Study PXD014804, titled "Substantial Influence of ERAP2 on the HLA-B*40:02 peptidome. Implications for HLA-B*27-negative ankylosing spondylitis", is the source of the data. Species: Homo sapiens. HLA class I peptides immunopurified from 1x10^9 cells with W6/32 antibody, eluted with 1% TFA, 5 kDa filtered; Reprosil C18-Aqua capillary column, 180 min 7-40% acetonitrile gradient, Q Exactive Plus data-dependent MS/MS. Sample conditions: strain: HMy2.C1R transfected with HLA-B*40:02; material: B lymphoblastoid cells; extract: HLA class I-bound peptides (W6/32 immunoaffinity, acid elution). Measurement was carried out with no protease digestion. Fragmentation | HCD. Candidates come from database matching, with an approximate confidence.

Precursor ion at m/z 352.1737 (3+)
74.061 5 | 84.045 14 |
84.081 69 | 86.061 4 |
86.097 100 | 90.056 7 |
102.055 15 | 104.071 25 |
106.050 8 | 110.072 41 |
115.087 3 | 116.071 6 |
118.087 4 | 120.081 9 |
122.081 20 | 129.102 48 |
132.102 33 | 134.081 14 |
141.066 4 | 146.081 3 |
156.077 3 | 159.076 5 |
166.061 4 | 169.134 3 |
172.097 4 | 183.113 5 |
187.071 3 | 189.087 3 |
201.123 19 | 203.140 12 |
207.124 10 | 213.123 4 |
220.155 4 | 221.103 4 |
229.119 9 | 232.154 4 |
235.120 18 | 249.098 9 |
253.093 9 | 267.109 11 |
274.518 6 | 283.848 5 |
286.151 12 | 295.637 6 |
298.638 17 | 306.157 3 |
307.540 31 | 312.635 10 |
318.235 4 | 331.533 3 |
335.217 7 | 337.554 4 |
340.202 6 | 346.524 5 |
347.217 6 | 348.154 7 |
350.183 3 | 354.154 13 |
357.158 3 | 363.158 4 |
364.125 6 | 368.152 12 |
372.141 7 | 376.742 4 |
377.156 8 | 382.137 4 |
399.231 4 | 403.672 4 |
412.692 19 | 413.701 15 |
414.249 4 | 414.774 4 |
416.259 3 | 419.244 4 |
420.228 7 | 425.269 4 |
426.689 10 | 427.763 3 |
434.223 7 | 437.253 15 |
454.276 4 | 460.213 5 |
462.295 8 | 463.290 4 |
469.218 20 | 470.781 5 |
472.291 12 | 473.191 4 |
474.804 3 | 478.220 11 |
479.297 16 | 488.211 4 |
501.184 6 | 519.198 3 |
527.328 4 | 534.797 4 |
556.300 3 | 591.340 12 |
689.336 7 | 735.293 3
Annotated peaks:
  132.102 y1 +L
  203.140 y2 +A
  340.202 y3 +H
  437.253 y4 +P
  689.336 y6 +DH
  413.701 y7(2+) +H
  478.220 y8(2+) +E
  229.119 b2 +VE
  426.689 b7(2+)
  419.244 y4-H2O
  469.218 y8-H2O(2+)
  201.123 a2
  306.157 internal PHA
  364.125 internal EHD-H2O
  382.137 internal EHD
  519.198 internal EHDH
  84.045 E-H2O immonium
  86.097 L/I immonium
  102.055 E immonium
  110.072 H immonium
Sequence: VEHDHPHAL - very strong, 99%
Mods: none
Molecular formula: C46H67N15O14
Calculated mass: 1053.4992 Da
Precursor mass error: +0.1 ppm
Explained intensity: 34%
Backbone bonds with an ion: 7 of 8
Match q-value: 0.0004
Protein match: Serine/threonine-protein kinase RIO1 (RIOK1, Q9BRS2)
Location: 346-354